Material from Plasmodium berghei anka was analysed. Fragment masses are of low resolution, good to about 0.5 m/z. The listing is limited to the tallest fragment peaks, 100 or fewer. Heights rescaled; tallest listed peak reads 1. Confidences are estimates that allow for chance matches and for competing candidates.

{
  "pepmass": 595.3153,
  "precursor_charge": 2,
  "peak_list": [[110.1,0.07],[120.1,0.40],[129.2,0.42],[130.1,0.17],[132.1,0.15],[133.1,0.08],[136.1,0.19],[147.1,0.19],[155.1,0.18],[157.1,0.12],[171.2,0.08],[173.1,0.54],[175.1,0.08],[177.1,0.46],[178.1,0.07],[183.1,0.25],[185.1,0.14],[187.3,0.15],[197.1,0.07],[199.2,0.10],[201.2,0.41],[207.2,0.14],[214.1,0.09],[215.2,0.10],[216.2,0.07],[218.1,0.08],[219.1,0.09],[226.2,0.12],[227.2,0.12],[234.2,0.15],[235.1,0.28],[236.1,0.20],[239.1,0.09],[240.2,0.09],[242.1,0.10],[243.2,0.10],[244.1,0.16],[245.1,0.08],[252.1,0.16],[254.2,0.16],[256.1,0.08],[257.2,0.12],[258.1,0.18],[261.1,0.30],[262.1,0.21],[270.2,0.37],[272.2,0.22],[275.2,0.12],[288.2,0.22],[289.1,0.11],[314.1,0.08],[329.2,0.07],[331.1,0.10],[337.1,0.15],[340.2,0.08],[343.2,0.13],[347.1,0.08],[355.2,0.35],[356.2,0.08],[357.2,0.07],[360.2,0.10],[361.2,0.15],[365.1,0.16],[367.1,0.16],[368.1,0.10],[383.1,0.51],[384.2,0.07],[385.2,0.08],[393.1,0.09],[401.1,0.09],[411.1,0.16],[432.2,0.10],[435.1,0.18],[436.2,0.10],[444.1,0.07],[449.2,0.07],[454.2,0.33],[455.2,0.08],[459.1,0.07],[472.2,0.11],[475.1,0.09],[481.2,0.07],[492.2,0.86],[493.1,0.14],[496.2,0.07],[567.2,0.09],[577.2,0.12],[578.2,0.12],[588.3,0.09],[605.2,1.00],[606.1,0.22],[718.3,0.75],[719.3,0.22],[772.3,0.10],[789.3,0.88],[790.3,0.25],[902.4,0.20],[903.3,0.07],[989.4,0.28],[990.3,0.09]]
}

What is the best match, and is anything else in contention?
1. EASLAILGC[+57.0215]QK (99%)

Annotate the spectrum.
605.2 [y5] | 789.3 [y7] | 492.2 [y4] | 718.3 [y6] | 173.1 [a2] | 383.1 [b4-18] | 201.2 [b2] | 454.2 [b5-18] | 989.4 [y9] | 183.1 [b2-18] | 790.3 [y7 13C] | 288.2 [b3] | 606.1 [y5 13C] | 719.3 [y6 13C] | 902.4 [y8] | 147.1 [y1] | 435.1 [y3] | 493.1 [y4 13C] | 275.2 [y2] | 257.2 [y2-18] | 472.2 [b5] | 401.1 [b4] | 990.3 [y9 13C] | 475.1 [y4-17] | 567.2 [b6-18] | 455.2 [b5-18 13C] | 384.2 [b4-18 13C] | 444.1 [a5] | 903.3 [y8 13C]

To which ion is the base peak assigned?
At m/z 605.2 the ion is y5, which denotes the last 5 residues (LGCQK), charge 1+.